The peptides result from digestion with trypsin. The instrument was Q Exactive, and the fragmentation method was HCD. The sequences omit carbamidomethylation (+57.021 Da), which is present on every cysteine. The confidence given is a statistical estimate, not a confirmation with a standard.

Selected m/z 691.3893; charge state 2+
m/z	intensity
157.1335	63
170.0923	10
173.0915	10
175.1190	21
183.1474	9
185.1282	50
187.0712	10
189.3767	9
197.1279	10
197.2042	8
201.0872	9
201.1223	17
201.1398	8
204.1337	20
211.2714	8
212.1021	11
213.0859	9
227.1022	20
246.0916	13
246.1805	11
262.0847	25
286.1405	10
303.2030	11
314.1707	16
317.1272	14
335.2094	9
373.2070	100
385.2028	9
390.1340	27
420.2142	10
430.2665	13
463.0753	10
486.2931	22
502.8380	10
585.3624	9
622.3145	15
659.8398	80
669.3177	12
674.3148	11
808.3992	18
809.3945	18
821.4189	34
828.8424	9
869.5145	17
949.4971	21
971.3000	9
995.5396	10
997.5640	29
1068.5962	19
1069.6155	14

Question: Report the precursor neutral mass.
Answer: (m/z − 1.00728) × 2 = 1380.764 Da.

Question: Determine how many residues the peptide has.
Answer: A total of 14 residues.

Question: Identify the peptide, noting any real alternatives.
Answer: ALEAGANAVVIPEK
How sure: high, 99%
Other contenders: -

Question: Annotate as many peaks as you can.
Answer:
  373.2070 y(3)
  486.2931 y(4)
  585.3624 y(5)
  869.5145 y(8)
  997.5640 y(10)
  1068.5962 y(11)
  185.1282 b(2)
  314.1707 b(3)
  385.2028 b(4)
  157.1335 a(2)

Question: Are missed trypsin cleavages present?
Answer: Zero.